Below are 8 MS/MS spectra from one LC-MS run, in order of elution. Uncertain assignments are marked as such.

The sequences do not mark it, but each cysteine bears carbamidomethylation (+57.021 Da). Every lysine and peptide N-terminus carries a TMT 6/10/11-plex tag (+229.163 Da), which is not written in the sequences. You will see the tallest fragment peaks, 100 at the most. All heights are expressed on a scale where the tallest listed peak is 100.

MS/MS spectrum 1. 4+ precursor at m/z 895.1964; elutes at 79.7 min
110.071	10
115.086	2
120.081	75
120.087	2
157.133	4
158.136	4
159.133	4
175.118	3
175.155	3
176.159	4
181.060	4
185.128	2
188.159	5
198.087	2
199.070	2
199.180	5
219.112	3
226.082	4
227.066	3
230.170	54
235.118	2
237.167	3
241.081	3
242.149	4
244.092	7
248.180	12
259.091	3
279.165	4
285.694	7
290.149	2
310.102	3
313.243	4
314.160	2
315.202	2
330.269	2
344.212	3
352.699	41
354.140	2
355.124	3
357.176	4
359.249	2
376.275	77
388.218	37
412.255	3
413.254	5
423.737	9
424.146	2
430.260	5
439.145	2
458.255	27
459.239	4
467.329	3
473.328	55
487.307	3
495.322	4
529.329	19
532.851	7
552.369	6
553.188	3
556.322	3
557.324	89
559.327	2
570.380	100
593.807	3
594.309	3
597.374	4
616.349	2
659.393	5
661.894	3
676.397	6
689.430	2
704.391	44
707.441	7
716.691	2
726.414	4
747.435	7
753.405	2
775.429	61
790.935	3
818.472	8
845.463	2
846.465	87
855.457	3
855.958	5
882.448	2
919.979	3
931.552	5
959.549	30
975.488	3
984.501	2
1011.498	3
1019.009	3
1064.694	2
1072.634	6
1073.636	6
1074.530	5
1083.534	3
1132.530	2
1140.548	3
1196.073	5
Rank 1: GGNVFAALIQDQS(+79.97)EEEEEEEKHPPK
Est. probability: 0.99
Matched intensity: 80%
Cleavages seen: 20 of 24
Residues whose order the peaks leave open: G1-G2, Q10-S13
Fragment ions: 570.380 [y(3)] | 557.324 [b(4)] | 846.465 [b(7)] | 376.275 [y(1)] | 120.081 [Imm-F] | 775.429 [b(6)] | 473.328 [y(2)] | 230.170 [cleaved tag] | 704.391 [b(5)] | 959.549 [b(8)] | 458.255 [b(3)] | 529.329 [a(4)] | 110.071 [Imm-H] | 818.472 [a(7)] | 244.092 [internal QD] | 707.441 [y(4)] | 747.435 [a(6)] | 532.851 [y(5) 2+] | 285.694 [y(3) 2+] | 1073.636 [b(9) iso1] | 552.369 [y(3)-H2O] | 676.397 [a(5)] | 1072.634 [b(9)] | 855.958 [y(10) 2+ iso1] | 430.260 [a(3)] | 931.552 [a(8)] | 242.149 [internal IQ] | 597.374 [y(6) 2+] | 726.414 [y(8) 2+] | 495.322 [internal KH] | 357.176 [internal IQD] | 157.133 [internal AL-CO] | 790.935 [y(9) 2+] | 241.081 [internal EE-H2O] | 661.894 [y(7) 2+] | 919.979 [y(11) 2+] | 487.307 [internal EK] | 344.212 [b(2)] | 855.457 [y(10) 2+] | 219.112 [internal FA] | 259.091 [internal EE] | 1019.009 [y(13)-H3PO4 2+] | 975.488 [y(12)-H2O 2+] | 1140.548 [y(15)-H3PO4 2+] | 467.329 [internal KH-CO] | 237.167 [y(2) 2+] | 235.118 [internal HP] | 689.430 [y(4)-H2O] | 984.501 [y(12) 2+] | 290.149 [internal FAA] | 359.249 [y(1)-NH3] | 616.349 [internal EEK] | 1064.694 [y(5)] | 753.405 [internal EEKH] | 185.128 [internal AL]

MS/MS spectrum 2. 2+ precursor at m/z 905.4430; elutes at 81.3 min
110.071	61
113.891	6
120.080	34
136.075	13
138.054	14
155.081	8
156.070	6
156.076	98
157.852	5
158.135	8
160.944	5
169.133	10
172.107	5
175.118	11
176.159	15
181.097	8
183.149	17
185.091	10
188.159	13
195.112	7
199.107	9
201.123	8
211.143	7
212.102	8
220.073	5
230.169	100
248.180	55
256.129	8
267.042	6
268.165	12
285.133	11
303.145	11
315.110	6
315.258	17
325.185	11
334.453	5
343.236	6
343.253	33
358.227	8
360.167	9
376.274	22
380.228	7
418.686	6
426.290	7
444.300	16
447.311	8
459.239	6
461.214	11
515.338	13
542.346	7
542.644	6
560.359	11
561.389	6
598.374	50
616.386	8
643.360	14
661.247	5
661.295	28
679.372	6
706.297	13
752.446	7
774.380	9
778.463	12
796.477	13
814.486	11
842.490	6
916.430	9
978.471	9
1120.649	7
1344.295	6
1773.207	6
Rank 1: LTATPT(+79.97)PLGGMTGFH
Est. probability: 0.95
Matched intensity: 52%
Cleavages seen: 10 of 14
Residues whose order the peaks leave open: P5-T6, P7-L8, G9-M11
Fragment ions: 230.169 [cleaved tag] | 156.076 [y(1)] | 110.071 [Imm-H] | 598.374 [b(4)-H2O] | 120.080 [Imm-F] | 343.253 [b(1)] | 315.258 [a(1)] | 444.300 [b(2)] | 515.338 [b(3)] | 796.477 [b(6)-H3PO4] | 706.297 [y(7)] | 268.165 [internal PLG] | 285.133 [y(2)-H2O] | 325.185 [internal PLGG] | 461.214 [y(4)] | 303.145 [y(2)] | 360.167 [y(3)] | 916.430 [y(9)] | 616.386 [b(4)] | 1120.649 [b(10)-H3PO4] | 426.290 [b(2)-H2O]

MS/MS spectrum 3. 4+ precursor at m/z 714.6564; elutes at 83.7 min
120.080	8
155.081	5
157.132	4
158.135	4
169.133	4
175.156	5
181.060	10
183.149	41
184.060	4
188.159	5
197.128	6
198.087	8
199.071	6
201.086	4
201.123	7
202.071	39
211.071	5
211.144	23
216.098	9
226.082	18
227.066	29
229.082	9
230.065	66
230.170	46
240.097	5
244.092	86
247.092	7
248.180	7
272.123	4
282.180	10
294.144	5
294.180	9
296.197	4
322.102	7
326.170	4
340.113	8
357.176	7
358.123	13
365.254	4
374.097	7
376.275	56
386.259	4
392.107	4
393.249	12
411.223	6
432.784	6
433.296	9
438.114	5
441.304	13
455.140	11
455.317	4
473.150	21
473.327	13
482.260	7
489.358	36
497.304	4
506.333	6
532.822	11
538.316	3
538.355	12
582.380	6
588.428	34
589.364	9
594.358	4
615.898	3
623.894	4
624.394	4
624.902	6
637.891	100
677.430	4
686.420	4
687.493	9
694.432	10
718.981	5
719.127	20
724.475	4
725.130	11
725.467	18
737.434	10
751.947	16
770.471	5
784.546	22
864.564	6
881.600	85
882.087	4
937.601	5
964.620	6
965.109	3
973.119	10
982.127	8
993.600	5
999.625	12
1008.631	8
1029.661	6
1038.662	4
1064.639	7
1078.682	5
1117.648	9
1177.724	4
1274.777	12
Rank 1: unidentified

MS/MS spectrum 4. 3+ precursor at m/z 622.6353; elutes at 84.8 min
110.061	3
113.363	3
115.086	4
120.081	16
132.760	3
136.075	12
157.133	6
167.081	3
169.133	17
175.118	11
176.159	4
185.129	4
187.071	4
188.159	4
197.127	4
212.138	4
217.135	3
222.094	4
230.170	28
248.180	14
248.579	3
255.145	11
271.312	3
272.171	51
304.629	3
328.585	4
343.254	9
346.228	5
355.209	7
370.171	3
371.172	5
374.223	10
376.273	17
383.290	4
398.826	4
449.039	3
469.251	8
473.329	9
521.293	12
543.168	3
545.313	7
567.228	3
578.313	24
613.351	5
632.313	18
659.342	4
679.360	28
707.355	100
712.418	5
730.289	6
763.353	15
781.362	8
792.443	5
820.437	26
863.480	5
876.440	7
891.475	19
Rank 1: GSFGELALMYNT(+79.97)PR with an M+1 precursor
Est. probability: 0.99
Matched intensity: 72%
Cleavages seen: 10 of 13
Residues whose order the peaks leave open: G1-S2, L8-M9, N11-T12
Fragment ions: 707.355 [b(5)] | 272.171 [y(2)] | 230.170 [cleaved tag] | 679.360 [a(5)] | 820.437 [b(6)] | 578.313 [b(4)] | 891.475 [b(7)] | 632.313 [y(5)-H3PO4] | 120.081 [Imm-F] | 763.353 [y(6)-H3PO4] | 521.293 [b(3)] | 136.075 [Imm-Y] | 175.118 [y(1)] | 255.145 [y(2)-NH3] | 374.223 [b(2)] | 469.251 [y(4)-H3PO4] | 876.440 [y(7)-H3PO4] | 355.209 [y(3)-H3PO4] | 730.289 [y(5)] | 157.133 [internal LA-CO] | 346.228 [a(2)] | 863.480 [a(7)] | 792.443 [a(6)] | 185.129 [internal LA] | 187.071 [internal GE] | 567.228 [y(4)]

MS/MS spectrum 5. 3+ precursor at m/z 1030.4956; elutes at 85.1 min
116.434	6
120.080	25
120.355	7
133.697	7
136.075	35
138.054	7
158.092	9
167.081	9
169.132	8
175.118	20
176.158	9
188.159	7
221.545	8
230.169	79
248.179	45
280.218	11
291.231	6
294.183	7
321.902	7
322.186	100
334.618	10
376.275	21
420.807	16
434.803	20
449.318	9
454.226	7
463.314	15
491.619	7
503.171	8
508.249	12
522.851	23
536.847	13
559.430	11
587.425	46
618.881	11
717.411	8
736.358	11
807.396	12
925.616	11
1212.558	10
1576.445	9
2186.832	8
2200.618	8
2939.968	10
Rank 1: KPALGFYDT(+79.97)SEENYQALDADFR with an M+1 precursor
Est. probability: 0.70
Other contenders: KPALGFY(+79.97)DTSEENYQALDADFR with an M+1 precursor, 0.20; KPALGFYDTS(+79.97)EENYQALDADFR with an M+1 precursor, 0.05
Fragment ions (first sequence): 322.186 [y(2)] | 230.169 [cleaved tag] | 587.425 [b(1)] | 136.075 [Imm-Y] | 120.080 [Imm-F] | 434.803 [b(4) 2+] | 175.118 [y(1)] | 463.314 [b(5) 2+] | 536.847 [b(6) 2+] | 508.249 [y(4)] | 807.396 [y(7)] | 925.616 [b(5)] | 736.358 [y(6)] | 559.430 [a(1)] | 1212.558 [y(10)] | 158.092 [y(1)-NH3] | 717.411 [b(9)-H3PO4 2+]

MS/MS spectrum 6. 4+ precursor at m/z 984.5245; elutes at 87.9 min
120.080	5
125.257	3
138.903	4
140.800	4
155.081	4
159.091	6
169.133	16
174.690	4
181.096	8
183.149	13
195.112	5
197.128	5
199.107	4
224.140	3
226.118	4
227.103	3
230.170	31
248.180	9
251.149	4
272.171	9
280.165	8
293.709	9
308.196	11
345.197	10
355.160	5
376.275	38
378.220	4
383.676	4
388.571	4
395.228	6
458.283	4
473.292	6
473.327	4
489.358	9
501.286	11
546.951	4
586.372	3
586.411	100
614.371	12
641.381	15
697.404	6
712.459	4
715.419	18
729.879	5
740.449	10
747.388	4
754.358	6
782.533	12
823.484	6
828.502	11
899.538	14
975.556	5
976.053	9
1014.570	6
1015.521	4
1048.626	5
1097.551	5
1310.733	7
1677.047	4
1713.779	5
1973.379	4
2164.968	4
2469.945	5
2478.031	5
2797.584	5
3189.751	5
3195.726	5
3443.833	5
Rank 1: DGVLTLAN(+0.98)NVT(+79.97)PAKDVPPLS(+79.97)ETEATPVPIK
Est. probability: 0.55
Other contenders: DGVLTLANNVT(+79.97)PAKDVPPLSETEAT(+79.97)PVPIK with an M+1 precursor, 0.20
Fragment ions (first sequence): 586.411 [y(3)] | 376.275 [y(1)] | 230.170 [cleaved tag] | 715.419 [b(5)] | 169.133 [internal VP-CO] | 641.381 [internal PAKD] | 899.538 [b(7)] | 782.533 [y(5)] | 614.371 [b(4)] | 828.502 [b(6)] | 501.286 [b(3)] | 308.196 [internal PPL] | 740.449 [internal PAKDV] | 345.197 [b(1)] | 293.709 [y(3) 2+] | 976.053 [b(15)-H3PO4 2+] | 489.358 [y(2)] | 181.096 [internal TP-H2O] | 395.228 [internal TPVP] | 697.404 [b(5)-H2O] | 1014.570 [b(8)] | 473.292 [a(3)] | 197.128 [internal VP] | 195.112 [internal PP] | 199.107 [internal TP] | 586.372 [a(4)]

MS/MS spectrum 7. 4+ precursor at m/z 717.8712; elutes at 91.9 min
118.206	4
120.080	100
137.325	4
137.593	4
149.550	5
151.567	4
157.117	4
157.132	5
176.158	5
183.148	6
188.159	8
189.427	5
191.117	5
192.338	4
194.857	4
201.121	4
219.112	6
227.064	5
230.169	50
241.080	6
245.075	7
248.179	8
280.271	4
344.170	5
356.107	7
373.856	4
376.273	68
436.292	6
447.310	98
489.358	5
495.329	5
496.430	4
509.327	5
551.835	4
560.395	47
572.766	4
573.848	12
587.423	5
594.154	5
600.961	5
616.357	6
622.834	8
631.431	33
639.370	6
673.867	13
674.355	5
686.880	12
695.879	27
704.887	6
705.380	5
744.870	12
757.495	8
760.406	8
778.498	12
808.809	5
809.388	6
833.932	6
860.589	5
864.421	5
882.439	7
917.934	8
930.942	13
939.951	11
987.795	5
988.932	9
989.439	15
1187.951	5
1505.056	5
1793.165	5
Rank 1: KTS(+79.97)LFEEDEEDDLFAIAK with an M+1 precursor
Est. probability: 0.75
Other contenders: KT(+79.97)SLFEEDEEDDLFAIAK with an M+1 precursor, 0.25
Fragment ions (first sequence): 120.080 [Imm-F] | 447.310 [y(2)] | 376.273 [y(1)] | 230.169 [cleaved tag] | 560.395 [y(3)] | 631.431 [y(4)] | 695.879 [b(8)-H3PO4 2+] | 989.439 [b(12) 2+ iso1] | 573.848 [b(6)-H3PO4 2+] | 778.498 [y(5)] | 744.870 [b(8) 2+] | 939.951 [b(12)-H3PO4 2+] | 988.932 [b(12) 2+] | 622.834 [b(6) 2+] | 757.495 [b(3)-H3PO4] | 760.406 [b(9)-H3PO4 2+] | 882.439 [b(11)-H3PO4 2+] | 245.075 [internal ED] | 809.388 [b(9) 2+] | 219.112 [internal FA] | 191.117 [internal FA-CO] | 509.327 [b(5)-H3PO4 2+] | 227.064 [internal ED-H2O] | 587.423 [b(1)]

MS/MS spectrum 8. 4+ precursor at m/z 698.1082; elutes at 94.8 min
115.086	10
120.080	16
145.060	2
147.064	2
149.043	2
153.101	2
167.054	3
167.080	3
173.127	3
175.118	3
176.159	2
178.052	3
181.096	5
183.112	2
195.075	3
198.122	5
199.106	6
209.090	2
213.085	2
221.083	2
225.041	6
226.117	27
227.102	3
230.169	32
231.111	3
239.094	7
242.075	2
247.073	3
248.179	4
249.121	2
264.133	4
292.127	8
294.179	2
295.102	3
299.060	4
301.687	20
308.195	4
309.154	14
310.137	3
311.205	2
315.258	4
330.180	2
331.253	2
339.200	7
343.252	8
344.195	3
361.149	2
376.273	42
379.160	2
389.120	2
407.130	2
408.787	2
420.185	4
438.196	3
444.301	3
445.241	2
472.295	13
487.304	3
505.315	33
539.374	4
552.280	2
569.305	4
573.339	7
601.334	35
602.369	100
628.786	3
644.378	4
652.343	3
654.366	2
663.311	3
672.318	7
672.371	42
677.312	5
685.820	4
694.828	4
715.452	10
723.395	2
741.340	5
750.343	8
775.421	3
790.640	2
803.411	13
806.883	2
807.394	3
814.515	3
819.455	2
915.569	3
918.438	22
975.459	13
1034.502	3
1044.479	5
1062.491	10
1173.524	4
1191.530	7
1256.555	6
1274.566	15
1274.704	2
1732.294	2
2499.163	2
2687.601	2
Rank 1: IEEAMDGS(+79.97)ETP(+15.99)QLFTVLPEK with an M+1 precursor
Est. probability: 0.95
Matched intensity: 64%
Cleavages seen: 13 of 19
Residues whose order the peaks leave open: S8-F14
Fragment ions: 602.369 [y(3)] | 376.273 [y(1)] | 672.371 [b(4)] | 601.334 [b(3)] | 505.315 [y(2)] | 230.169 [cleaved tag] | 918.438 [b(6)] | 301.687 [y(3) 2+] | 120.080 [Imm-F] | 1274.566 [b(10)-H3PO4] | 975.459 [b(7)] | 803.411 [b(5)] | 472.295 [b(2)] | 715.452 [y(4)] | 343.252 [b(1)] | 573.339 [a(3)] | 199.106 [internal PE-CO] | 1044.479 [b(8)-H3PO4] | 644.378 [a(4)] | 1173.524 [b(9)-H3PO4] | 315.258 [a(1)] | 231.111 [internal FT-H2O] | 487.304 [y(2)-H2O] | 227.102 [internal PE] | 915.569 [y(6)] | 775.421 [a(5)] | 814.515 [y(5)] | 444.301 [a(2)] | 247.073 [internal MD] | 654.366 [b(4)-H2O] | 249.121 [internal FT] | 209.090 [internal PE-H2O]

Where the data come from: The sample originates from Homo sapiens. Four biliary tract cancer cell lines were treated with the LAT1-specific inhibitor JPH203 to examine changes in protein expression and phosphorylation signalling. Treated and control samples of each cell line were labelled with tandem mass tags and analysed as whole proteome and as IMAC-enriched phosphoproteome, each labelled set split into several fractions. Sample conditions: strain: KKU-213; material: biliary tract cancer cells; extract: IMAC phosphopeptide enrichment. Proteins were digested with trypsin. Spectra were acquired on Q Exactive.